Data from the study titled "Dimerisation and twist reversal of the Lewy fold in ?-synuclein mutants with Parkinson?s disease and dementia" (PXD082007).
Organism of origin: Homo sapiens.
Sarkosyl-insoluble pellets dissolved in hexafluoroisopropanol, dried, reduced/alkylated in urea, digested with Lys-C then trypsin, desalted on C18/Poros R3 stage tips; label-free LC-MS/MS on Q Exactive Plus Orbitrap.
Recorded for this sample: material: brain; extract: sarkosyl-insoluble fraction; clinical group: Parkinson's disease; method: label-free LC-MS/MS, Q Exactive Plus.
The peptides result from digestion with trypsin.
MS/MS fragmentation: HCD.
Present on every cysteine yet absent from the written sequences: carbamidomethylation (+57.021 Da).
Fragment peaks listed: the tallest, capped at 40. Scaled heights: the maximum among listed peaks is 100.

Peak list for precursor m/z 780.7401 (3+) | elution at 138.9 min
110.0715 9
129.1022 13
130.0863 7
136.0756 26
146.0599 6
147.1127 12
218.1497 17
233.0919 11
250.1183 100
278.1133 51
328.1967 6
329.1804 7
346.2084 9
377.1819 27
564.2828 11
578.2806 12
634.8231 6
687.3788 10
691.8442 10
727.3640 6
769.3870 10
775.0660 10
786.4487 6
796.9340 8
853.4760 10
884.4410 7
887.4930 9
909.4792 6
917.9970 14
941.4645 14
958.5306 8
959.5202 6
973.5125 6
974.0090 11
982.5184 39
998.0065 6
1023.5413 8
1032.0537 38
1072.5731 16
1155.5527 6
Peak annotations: 147.11 = y1 +K, 218.15 = y2 +A, 346.21 = y3 +Q, 687.38 = y6 +NNL, 786.45 = y7 +V, 887.49 = y8 +T, 958.53 = y9 +A, 1072.57 = y10 +N, 796.93 = y14^2, 853.48 = y15^2 +L, 918.00 = y16^2 +E, 982.52 = y17^2 +E, 1032.05 = y18^2 +V, 278.11 = b2 +NY, 377.18 = b3 +V, 1155.55 = b9, 578.28 = b9^2, 634.82 = b10^2 +L, 691.84 = b11^2 +N, 727.36 = b12^2 +A, 884.44 = b15^2 +TVN, 941.46 = b16^2 +N, 998.01 = b17^2 +L, 129.10 = y1-H2O, 130.09 = y1-NH3, 328.20 = y3-H2O, 329.18 = y3-NH3, 909.48 = y16-NH3^2, 973.51 = y17-H2O^2, 974.01 = y17-NH3^2, 1023.54 = y18-NH3^2, 250.12 = a2, 775.07 = parent-NH3^3, 110.07 = imm H, 136.08 = imm Y
Rank 1: NYVEELNRHLNATVNNLQAK
Match confidence: near certain
Next best: none close
PTMs: none | Chemical formula: C100H162N32O33 | Precursor mass error: +0.1 ppm | Backbone bonds with an ion: 16 of 19 | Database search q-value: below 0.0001 | Observed mass: 2339.198 Da | Order not fixed by the main ion series: N1-Y2, N7-H9